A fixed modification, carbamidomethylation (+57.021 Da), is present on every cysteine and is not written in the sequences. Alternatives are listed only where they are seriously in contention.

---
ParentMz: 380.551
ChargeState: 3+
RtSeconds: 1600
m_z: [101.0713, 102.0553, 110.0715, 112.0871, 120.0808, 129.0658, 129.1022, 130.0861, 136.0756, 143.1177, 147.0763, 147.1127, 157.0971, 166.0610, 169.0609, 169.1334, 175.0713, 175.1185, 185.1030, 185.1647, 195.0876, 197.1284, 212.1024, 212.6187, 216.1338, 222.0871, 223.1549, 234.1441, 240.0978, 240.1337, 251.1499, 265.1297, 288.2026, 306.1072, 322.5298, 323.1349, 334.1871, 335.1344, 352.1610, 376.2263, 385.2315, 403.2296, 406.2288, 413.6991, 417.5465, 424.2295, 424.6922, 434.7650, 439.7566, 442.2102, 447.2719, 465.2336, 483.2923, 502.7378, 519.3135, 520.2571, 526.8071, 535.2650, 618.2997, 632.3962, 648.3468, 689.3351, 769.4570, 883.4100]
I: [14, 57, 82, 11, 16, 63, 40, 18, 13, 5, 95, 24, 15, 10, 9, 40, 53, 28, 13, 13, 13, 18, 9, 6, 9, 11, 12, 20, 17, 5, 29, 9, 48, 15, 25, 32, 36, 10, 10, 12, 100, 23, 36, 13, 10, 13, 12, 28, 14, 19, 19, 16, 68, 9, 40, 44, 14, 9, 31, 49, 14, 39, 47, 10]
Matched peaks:
  147.11 y1
  234.14 y2
  406.23 y4
  519.31 y5
  632.40 y6
  769.46 y7
  385.23 y7++
  434.77 y8++
  483.29 y9++
  322.53 y9+++
  526.81 y10++
  175.07 b2
  403.23 b8++
  129.10 y1-H2O
  130.09 y1-NH3
  216.13 y2-H2O
  376.23 y7-H2O++
  147.08 a2
  169.13 int PV-CO
  197.13 int PV
  223.15 int HI-CO
  251.15 int HI
  334.19 int PVH
  447.27 int PVHI
  110.07 imm H
Top hit: SSPVHIIATSK
Match confidence: 0.99
Calculated monoisotopic mass: 1138.6346 Da
Matched intensity: 57%
Organism: Homo sapiens

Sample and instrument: The sample under study is from Homo sapiens. Sample conditions: strain: U2OS; material: cells; method: Q Exactive HF. Protease used: trypsin. Fragmented using HCD.